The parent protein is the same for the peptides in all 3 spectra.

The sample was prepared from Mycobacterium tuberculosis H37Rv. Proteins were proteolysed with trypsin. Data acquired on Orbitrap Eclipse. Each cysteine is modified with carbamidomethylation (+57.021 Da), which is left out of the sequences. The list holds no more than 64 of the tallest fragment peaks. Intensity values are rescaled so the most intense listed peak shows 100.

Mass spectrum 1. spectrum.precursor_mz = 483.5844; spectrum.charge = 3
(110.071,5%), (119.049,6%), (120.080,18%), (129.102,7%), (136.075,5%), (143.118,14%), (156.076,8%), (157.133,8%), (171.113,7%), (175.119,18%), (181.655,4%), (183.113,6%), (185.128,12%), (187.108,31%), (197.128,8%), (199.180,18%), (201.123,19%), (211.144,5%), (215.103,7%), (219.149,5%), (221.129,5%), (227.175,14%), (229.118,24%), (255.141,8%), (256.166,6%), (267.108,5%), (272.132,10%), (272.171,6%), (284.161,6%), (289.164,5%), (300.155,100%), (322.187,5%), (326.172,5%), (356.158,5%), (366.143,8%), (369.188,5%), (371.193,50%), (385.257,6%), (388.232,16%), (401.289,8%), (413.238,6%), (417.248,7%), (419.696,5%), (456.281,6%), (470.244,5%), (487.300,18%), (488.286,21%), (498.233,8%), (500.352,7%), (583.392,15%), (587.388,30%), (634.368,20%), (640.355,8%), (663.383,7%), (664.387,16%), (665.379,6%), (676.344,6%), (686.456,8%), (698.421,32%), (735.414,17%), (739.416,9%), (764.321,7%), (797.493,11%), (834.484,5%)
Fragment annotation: imm. F = 120.080; y1 = 175.119; a2 = 187.108; b2 = 215.103; int. VVG = 256.166; y2-NH3 = 272.132; y2 = 289.164; b4 = 371.193; y3 = 388.232; y4 = 487.300; y5 = 634.368; y6 = 735.414; y7 = 834.484
Candidates, best first:
1) DVVGDEVTFVVNR, 99%
Likely also present: GLVDVVIPR/2 at m/z 484.30, with b2 = 171.113; y2 = 272.171; y3 = 385.257; y5 = 583.392; y6 = 698.421; y7 = 797.493

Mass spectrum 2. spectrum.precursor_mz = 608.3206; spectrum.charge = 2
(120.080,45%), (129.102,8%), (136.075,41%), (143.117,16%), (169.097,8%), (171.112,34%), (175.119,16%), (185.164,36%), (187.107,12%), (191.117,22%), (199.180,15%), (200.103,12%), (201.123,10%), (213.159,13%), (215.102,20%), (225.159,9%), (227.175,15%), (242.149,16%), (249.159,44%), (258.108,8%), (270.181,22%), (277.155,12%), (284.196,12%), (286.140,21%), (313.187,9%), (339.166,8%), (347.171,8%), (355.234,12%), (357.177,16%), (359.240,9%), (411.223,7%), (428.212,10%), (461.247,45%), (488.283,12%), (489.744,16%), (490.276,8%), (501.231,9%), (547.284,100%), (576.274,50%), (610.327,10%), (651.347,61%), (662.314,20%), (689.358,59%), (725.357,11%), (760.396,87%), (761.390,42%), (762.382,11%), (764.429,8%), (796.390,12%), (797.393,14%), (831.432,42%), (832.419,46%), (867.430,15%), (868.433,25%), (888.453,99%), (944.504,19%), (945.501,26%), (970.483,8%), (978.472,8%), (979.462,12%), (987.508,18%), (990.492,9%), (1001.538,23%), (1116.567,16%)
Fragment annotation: y1 = 175.119; a2 = 187.107; int. GAA = 200.103; b2 = 215.102; int. LGA = 242.149; int. DLG = 286.140; int. LGAA = 313.187; int. DLGA = 357.177; y4 = 461.247; y5 = 576.274; y6 = 689.358; y7 = 760.396; y8 = 831.432; y9 = 888.453; y10 = 1001.538; y11 = 1116.567
Candidates, best first:
1) VDLGAAIDTQGR, 99%

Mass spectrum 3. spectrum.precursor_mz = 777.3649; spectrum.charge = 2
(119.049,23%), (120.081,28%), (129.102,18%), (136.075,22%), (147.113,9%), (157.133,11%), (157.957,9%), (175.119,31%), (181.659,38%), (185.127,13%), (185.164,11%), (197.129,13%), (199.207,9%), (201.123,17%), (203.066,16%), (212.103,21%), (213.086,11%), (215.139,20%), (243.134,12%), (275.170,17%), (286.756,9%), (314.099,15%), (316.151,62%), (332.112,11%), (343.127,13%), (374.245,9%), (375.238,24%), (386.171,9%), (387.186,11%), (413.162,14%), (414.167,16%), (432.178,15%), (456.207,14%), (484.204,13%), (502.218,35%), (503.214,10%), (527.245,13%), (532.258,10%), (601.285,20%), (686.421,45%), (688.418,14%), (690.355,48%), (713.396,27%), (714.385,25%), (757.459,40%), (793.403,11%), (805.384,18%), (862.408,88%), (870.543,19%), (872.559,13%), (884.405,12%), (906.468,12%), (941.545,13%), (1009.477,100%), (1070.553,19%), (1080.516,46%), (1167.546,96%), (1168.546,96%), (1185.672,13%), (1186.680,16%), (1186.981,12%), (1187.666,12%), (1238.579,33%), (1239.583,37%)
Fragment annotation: imm. F = 120.081; int. LA-CO = 157.133; y1 = 175.119; int. LA = 185.127; int. SI = 201.123; b2 = 203.066; b3 = 316.151; y3 = 375.238; b4 = 387.186; b5-H2O = 456.207; b6-H2O = 527.245; y5 = 690.355; y6 = 805.384; y7 = 862.408; y8 = 1009.477; y9 = 1080.516; y10 = 1167.546; y10 isotope = 1168.546; y11 = 1238.579; y11 isotope = 1239.583
Candidates, best first:
1) SDLASAFGDWESIR, 99%
Likely also present: DDTVAVIGCGGVGDAAIAGAALVGAK/3 at m/z 776.73, with y1 = 147.113; y3 = 275.170; b5 = 502.218; b6 = 601.285; y8 = 686.421; y9 = 757.459; y10 = 870.543

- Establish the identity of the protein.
  FO synthase (fbiC, P9WP77).

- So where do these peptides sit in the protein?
  VDLGAAIDTQGR (447-458), SDLASAFGDWESIR (464-477), DVVGDEVTFVVNR (538-550).

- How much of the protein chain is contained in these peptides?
  Residue count: 39 covered of 856 total (5%).